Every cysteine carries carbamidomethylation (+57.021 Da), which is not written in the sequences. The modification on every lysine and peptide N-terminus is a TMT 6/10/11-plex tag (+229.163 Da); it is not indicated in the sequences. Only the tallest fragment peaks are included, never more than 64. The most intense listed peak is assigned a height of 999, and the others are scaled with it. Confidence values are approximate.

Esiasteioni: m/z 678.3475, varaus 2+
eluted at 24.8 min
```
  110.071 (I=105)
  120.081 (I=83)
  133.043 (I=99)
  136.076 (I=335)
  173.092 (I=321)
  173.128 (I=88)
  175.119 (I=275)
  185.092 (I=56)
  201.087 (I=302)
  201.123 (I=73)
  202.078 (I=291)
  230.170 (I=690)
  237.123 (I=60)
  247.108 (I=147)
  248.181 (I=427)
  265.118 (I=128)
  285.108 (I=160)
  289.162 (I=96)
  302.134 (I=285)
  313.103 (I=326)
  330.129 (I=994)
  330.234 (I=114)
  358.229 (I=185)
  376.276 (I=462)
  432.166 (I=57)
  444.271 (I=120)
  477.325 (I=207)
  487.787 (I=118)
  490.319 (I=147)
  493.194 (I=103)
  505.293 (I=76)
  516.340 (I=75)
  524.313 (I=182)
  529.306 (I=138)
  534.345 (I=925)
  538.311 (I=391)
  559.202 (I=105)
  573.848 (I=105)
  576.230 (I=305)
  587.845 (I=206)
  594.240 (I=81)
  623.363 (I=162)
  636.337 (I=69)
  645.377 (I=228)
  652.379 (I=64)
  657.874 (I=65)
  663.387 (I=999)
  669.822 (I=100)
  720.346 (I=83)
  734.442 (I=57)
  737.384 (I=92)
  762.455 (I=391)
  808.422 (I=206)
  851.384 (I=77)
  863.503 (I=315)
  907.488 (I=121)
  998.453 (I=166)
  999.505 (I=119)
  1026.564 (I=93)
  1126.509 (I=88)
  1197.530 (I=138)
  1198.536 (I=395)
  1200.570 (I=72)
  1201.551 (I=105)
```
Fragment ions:
y1 175.12
y2 289.16
y6 720.35
y7 851.38
y8 998.45
b1 358.23
b2 505.29
b3 636.34
b4 737.38
b5 808.42
b6 907.49
y3-NH3 432.17
a1 330.23
precursor-NH3^2+ 669.82
imm F 120.08
imm C(cam) 133.04
intact tag 230.17
Top hit: QFMTAVCNR, highly likely
Modified residues: only the fixed ones
Formula: C54[13C]4H95N16[15N]O16S2
Precursor mass error: +8.5 ppm
Intensity explained: 19%
Precursor neutral mass: 1354.680 Da

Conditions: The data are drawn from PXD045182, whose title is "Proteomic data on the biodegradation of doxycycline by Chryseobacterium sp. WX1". Organism: Chryseobacterium sp. P567. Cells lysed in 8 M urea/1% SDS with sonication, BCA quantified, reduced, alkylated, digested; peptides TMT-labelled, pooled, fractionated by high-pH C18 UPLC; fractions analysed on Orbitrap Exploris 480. The protease used was trypsin. Fragmentation: HCD; instrument: Orbitrap Exploris 480.